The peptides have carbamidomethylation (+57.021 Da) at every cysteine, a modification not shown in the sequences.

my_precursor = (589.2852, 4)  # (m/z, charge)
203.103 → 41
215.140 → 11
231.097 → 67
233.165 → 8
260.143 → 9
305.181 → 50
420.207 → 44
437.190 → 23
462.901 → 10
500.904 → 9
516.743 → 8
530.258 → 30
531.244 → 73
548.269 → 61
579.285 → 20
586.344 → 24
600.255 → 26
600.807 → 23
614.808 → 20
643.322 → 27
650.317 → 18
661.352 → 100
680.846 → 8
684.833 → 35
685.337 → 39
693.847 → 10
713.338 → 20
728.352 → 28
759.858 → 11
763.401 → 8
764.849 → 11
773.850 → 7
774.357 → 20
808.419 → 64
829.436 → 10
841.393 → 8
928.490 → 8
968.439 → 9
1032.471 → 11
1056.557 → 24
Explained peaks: 203.103 a2, 231.097 b2, 260.143 internal MK, 305.181 y3, 420.207 y4, 462.901 b12^3, 516.743 b8^2, 530.258 y5-18, 531.244 y5-17, 548.269 y5, 614.808 b10^2, 643.322 b11^2, 661.352 y6, 684.833 b12-18^2, 685.337 b12-17^2, 693.847 b12^2, 764.849 b13-18^2, 773.850 b13^2, 808.419 y7, 968.439 y8, 1032.471 b8
Best candidate: TEMKQEREPVGTCFLQDGTK
Est. probability: 99%
PTMs: only the fixed ones
Monoisotopic mass: 2353.1042 Da
Precursor error: +3.2 ppm
Matched intensity: 70%
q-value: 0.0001
Source protein: Integrin alpha-V (Itgav, P43406)
Residues: 146-165
Precursor neutral mass: 2353.112 Da

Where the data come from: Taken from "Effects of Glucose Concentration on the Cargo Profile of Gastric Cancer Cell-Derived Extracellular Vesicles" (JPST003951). Sample source (organism): Mus musculus. Conditions of this sample: strain: GAN-KP gastric cancer cells; material: extracellular vesicles from conditioned medium. The peptides come from proteins digested with trypsin. Which instrument? Q Exactive.